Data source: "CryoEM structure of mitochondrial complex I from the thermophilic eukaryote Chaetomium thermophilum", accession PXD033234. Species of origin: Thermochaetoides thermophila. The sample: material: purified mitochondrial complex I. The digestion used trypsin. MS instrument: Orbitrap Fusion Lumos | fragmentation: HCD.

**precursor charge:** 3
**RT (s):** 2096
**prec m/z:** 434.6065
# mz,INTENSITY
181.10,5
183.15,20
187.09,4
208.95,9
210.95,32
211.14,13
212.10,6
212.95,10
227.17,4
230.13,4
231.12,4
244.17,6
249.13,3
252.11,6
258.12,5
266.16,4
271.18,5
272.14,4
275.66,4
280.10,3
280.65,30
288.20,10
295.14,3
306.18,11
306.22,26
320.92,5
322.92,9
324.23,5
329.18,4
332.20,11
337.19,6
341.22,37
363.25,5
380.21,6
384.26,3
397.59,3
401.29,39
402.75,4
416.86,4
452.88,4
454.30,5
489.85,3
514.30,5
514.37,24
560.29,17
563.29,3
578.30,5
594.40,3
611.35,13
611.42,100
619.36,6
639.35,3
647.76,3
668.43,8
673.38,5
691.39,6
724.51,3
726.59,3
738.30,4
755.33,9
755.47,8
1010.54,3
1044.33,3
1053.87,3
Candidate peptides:
#1 KHNPTIPILLR (confidence 99%)
Modifications: none
Elemental formula: C60H104N18O14
Calculated monoisotopic mass: 1300.7979 Da
Backbone bonds with an ion: 7 of 10
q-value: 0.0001
Taxon: Chaetomium thermophilum
Order not shown by the fragments: K1-H2, P4-T5, L10-R11
Fragment annotation:
183.15,IP-CO internal
211.14,IP internal
212.10,NP internal
227.17,IL internal
230.13,b4-H2O++
249.13,b2-NH3
252.11,HN internal
266.16,b2
271.18,y2-NH3
280.65,b5-H2O++
288.20,y2
306.22,y5++
324.23,IPI internal
337.19,b6-H2O++
380.21,b3
384.26,y3-NH3
401.29,y3
514.37,y4
560.29,b5-H2O
578.30,b5
594.40,y5-NH3
611.42,y5
673.38,b6-H2O
691.39,b6
724.51,y6